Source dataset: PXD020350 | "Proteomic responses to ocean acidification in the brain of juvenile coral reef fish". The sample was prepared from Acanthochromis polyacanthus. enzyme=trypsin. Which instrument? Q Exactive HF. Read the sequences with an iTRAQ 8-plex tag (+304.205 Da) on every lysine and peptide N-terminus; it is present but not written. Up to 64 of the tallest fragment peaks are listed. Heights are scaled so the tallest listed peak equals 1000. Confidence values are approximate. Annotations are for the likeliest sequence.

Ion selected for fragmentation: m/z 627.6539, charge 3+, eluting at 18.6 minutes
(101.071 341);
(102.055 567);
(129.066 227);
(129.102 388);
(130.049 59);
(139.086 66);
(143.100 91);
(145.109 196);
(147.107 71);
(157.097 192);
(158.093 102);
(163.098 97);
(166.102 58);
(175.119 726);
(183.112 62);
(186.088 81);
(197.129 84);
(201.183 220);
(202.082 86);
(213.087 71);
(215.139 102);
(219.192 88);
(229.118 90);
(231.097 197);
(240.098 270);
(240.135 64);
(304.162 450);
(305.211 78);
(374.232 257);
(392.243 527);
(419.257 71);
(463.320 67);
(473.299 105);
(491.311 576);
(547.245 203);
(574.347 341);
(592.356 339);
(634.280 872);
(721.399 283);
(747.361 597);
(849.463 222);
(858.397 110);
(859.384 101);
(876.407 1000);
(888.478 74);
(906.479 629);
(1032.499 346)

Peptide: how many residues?
14 amino acid residues.

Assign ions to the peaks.
101.07 [imm(Q)]; 102.06 [imm(E)]; 129.10 [int. GV-CO]; 157.10 [int. GV]; 158.09 [y1-NH3+]; 175.12 [y1+]; 186.09 [int. QG]; 202.08 [int. SN]; 213.09 [int. TE-H2O]; 229.12 [int. VE]; 231.10 [int. TE]; 304.16 [y2+]; 305.21 [cleaved tag]; 392.24 [b1+]; 463.32 [a2+]; 473.30 [b2-H2O+]; 491.31 [b2+]; 547.25 [y4+]; 574.35 [b3-H2O+]; 592.36 [b3+]; 634.28 [y5+]; 721.40 [b4+]; 747.36 [y6+]; 849.46 [b5+]; 858.40 [y7-H2O+]; 859.38 [y7-NH3+]; 876.41 [y7+]; 888.48 [b6-H2O+]; 906.48 [b6+]; 1032.50 [y9+]

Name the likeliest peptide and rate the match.
SVTEQGVELSNEER
Confidence: 99%
Alternatives: n/a

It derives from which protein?
Tyrosine 3-monooxygenase/tryptophan 5-monooxygenase activation protein beta (A0A3Q1EX48), residues 28 to 41.

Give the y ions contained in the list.
y1, y2, y4, y5, y6, y7 and y9.

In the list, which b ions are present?
b1, b2, b3, b4, b5 and b6.